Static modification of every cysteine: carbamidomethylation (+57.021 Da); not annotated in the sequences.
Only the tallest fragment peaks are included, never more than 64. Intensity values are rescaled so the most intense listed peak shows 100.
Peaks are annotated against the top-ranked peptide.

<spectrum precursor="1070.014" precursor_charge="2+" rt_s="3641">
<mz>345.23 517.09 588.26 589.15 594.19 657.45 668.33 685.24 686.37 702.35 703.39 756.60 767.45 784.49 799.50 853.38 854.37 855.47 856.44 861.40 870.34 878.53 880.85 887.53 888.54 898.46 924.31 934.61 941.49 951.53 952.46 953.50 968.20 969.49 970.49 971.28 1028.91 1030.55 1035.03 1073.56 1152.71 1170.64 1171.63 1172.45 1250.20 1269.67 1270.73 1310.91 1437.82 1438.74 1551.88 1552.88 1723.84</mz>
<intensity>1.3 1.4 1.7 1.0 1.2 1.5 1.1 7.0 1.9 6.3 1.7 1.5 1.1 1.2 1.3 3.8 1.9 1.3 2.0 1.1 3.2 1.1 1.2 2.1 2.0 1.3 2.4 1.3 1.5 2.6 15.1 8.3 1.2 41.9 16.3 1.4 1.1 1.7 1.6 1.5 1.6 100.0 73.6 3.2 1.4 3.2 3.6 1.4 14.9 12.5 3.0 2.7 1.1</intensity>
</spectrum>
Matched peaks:
- b7-17, 685.24
- b7-17 iso1, 686.37
- b9-17, 853.38
- b9-17 iso1, 854.37
- b9, 870.34
- y8, 887.53
- b10-18, 951.53
- b10-17, 952.46
- b10-17 iso1, 953.50
- b10, 969.49
- b10 iso1, 970.49
- y9, 1073.56
- y10, 1170.64
- y10 iso1, 1171.63
- y11, 1269.67
- y13, 1437.82
- y13 iso1, 1438.74
- y14, 1551.88
- y14 iso1, 1552.88
First choice: AGDCLANPAVPWGQGVEIER, probability 90%
PTMs: only the fixed ones | Calculated monoisotopic mass: 2138.0215 Da | Bonds covered: 6 of 19 | Measured neutral mass: 2138.013 Da | Peptide ends: one end was not made by the enzyme | Order taken from the database: A1-A6, P8-A9, G13-R20

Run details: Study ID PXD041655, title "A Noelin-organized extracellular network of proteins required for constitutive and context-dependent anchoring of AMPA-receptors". Species listed for the study: Mus musculus and Rattus norvegicus. Recorded for this sample: method: Orbitrap Elite, nanoLC-MS/MS, CID top-10, positive; genotype: wild type; treatment: affinity purification with anti-GluA1-4 antibody mix. The digest was prepared with trypsin. How were the ions fragmented? By CID. Low-resolution MS/MS; allow 0.5 m/z on fragment masses.